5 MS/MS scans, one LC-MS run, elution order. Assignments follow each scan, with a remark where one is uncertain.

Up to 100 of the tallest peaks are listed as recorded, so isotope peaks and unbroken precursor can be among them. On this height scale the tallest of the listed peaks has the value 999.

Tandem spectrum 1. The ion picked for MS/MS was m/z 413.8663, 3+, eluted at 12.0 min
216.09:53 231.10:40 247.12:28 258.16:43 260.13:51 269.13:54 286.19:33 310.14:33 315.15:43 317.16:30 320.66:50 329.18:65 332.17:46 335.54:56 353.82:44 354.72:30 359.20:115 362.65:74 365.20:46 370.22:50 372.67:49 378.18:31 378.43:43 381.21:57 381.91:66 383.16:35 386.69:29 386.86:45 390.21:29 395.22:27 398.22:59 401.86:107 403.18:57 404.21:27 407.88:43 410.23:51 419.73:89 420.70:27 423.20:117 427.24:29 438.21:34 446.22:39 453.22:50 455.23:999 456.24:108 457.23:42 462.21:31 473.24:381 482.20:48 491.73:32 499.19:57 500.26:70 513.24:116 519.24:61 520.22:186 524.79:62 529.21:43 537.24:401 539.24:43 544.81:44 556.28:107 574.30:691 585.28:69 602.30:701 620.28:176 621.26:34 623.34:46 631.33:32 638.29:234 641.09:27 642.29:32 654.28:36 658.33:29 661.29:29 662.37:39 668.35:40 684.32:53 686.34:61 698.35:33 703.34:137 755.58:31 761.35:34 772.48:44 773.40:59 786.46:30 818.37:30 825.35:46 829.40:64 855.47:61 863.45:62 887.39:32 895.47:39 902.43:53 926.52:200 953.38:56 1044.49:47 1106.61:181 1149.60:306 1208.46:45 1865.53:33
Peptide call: RPGSGFTNTM(ox)R
Reliability: very high
Next best: none found
Matched peaks: y3 423.20, y4 537.24, y4++ 269.13, y5 638.29, b4 398.22, b5 455.23, b6 602.30, b7 703.34, y4-CH4SO 473.24, y4-H2O 519.24, y4-NH3 520.22, y5-H2O 620.28, y5-NH3 621.26, y7-NH3 825.35, b5-NH3 438.21, b6-NH3 585.28, a4 370.22, a6 574.30

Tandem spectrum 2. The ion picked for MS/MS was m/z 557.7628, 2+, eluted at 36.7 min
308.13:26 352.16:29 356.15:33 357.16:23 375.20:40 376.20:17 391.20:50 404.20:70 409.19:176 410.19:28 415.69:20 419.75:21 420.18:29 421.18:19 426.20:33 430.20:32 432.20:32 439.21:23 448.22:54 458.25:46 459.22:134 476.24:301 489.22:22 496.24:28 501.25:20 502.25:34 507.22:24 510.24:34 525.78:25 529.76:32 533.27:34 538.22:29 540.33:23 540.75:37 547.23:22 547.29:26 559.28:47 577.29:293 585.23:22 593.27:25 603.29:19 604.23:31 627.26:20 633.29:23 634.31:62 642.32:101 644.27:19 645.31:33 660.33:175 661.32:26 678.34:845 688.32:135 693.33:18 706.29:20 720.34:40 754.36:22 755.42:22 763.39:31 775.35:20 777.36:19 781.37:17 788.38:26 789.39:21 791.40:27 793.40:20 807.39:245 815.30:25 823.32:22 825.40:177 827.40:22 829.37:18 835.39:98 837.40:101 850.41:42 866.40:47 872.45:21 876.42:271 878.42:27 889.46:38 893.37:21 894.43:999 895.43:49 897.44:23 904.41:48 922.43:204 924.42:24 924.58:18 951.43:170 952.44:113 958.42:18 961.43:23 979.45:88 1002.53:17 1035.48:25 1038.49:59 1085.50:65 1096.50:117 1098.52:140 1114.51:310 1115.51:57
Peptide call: unassigned

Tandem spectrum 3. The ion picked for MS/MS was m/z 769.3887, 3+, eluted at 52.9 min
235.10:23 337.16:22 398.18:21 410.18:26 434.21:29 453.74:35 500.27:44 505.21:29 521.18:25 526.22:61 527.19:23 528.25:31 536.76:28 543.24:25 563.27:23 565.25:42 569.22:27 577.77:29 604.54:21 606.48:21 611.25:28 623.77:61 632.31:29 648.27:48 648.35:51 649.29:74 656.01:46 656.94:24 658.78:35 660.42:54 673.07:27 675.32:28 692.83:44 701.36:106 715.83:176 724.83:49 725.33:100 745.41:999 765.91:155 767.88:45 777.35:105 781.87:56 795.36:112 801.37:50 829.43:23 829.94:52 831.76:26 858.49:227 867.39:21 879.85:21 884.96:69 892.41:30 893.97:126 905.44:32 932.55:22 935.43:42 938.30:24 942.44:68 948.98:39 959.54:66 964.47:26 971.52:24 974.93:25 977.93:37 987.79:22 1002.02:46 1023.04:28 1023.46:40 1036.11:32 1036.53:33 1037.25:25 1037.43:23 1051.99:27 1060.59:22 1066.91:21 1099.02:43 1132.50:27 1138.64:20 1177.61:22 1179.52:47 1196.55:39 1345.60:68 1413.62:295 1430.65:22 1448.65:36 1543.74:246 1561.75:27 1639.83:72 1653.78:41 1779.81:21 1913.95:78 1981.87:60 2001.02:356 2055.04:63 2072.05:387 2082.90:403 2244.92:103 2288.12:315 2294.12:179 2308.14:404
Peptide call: SFASQQQKPEDTTIPSTELAK
Reliability: very high
Next best: none found
Matched peaks: y6 648.35, y7 745.41, y8 858.49, y9 959.54, y10 1060.59, y13++ 701.36, y15++ 829.43, y17 1913.95, y18 2001.02, y19 2072.05, y19++ 1036.53, b2 235.10, b6 649.29, b7 777.35, b8 905.44, b13 1448.65, b13++ 724.83, b14 1561.75, y13-NH3++ 692.83, y15-H2O 1639.83, y16-NH3++ 884.96, y17-NH3++ 948.98, y19-NH3 2055.04, b13-H2O 1430.65, b13-H2O++ 715.83, b14-H2O 1543.74

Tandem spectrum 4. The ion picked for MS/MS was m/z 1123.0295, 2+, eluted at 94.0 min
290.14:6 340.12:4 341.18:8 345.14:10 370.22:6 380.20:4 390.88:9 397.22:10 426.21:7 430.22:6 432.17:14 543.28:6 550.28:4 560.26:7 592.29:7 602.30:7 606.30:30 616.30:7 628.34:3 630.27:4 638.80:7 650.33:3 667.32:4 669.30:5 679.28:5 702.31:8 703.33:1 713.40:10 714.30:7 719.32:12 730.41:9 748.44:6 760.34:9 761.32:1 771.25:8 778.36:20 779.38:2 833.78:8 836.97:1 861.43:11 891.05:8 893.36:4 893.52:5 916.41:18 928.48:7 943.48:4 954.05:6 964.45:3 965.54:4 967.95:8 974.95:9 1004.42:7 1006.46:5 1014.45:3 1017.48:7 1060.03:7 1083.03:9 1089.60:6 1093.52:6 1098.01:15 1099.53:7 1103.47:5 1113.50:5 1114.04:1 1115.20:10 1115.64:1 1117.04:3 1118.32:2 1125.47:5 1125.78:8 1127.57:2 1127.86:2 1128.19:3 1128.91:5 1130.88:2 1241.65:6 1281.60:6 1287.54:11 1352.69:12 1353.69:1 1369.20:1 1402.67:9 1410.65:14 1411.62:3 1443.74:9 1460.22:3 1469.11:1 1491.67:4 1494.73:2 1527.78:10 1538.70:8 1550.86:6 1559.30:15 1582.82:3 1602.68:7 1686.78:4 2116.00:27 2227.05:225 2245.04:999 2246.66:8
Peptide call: EPAVYFKEQFLDGDGWTSR
Reliability: high
Next best: none found
Matched peaks: y5 606.30, y7 778.36, y8 893.36, y9 1006.46, y11 1281.60, y12 1410.65, y13 1538.70, y18 2116.00, b5 560.26, b11 1352.69, y6-H2O 703.33, y7-H2O 760.34, y7-NH3 761.32, y15-NH3++ 916.41, p-H2O++ 1114.04, b11 M+1 1353.69

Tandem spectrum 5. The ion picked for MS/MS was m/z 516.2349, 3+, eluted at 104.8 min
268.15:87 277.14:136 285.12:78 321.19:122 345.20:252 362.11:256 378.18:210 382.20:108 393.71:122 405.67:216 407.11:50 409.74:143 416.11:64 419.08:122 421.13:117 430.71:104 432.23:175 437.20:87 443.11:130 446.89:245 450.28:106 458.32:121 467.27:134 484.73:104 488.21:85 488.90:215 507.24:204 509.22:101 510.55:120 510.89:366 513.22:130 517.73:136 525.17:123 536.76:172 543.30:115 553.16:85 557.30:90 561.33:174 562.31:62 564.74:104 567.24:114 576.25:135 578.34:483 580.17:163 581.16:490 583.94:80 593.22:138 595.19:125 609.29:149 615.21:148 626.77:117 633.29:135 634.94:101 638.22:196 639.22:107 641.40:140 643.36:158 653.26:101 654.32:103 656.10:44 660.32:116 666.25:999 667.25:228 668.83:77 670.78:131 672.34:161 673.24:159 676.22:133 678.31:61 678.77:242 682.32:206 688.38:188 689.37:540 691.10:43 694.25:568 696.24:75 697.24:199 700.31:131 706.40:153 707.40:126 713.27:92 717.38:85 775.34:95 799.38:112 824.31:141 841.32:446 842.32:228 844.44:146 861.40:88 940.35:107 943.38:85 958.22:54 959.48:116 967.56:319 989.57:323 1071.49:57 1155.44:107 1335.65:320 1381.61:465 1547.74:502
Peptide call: FM(ox)FDLFQQFRK, carrying an aluminium ion in place of three protons (+23.958 Da) at an undetermined site
Reliability: high
Next best: none found
Matched peaks: y3 450.28, y4 578.34, y5 706.40, y10++ 700.31, b4 581.16, b5 694.25, b6 841.32, y5-NH3 689.37, y10-H2O 1381.61, b3-CH4SO 378.18, b5-H2O 676.22, a4 553.16, a5 666.25, QFR internal 432.23, a5 M+1 667.25, y5 M+1 707.40, b6 M+1 842.32

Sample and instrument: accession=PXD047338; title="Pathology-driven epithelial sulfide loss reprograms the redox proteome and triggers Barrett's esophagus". The sample was taken from Homo sapiens. Sample details: material: esophageal biopsy. Proteins were proteolysed with trypsin. Recorded on timsTOF Pro 2.